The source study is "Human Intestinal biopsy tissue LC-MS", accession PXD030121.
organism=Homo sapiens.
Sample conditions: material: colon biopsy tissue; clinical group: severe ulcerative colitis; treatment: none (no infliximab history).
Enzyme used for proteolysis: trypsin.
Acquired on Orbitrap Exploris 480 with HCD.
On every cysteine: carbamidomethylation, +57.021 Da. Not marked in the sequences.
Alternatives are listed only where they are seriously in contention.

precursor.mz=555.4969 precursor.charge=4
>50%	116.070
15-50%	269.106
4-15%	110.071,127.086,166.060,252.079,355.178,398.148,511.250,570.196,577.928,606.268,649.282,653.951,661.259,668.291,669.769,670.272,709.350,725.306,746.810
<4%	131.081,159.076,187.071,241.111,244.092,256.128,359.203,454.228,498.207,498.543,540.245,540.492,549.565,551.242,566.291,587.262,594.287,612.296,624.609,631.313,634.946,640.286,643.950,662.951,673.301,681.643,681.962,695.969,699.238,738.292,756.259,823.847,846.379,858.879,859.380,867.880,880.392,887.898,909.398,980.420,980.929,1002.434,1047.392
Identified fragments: y1 (116.070) | b2 (269.106) | b3 (398.148) | b5 (570.196) | b6 (699.238) | b7 (756.259) | b10 (1047.392) | b12^2 (661.259) | b13^2 (746.810) | b13^3 (498.207) | b15^2 (823.847) | b15^3 (549.565) | b16^2 (880.392) | b16^3 (587.262) | b17^3 (606.268) | b18^3 (649.282) | b19^3 (668.291) | y3-H2O (256.128) | y7-H2O (612.296) | y8-H2O (709.350) | b13-NH3^2 (738.292) | a2 (241.111) | precursor-NH3^4 (551.242) | GT-CO internal (131.081) | GT internal (159.076) | EG internal (187.071) | GEG internal (244.092) | PGLGE internal (454.228) | PGLGEG internal (511.250) | immonium H (110.071) | b13^3+i (498.543)
Peptide call: MHEGDEGPGHHHK(+43.01)PGLGEGTP
ID confidence: fairly high
Formula: C92H135N31O32S | Error: -1.1 ppm | Explained intensity: 69% | Bond coverage: 14 of 20 | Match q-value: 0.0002 | Taxon: Homo sapiens | Order not shown by the fragments: M1-H2, G4-D5, P8-H10, P14-G15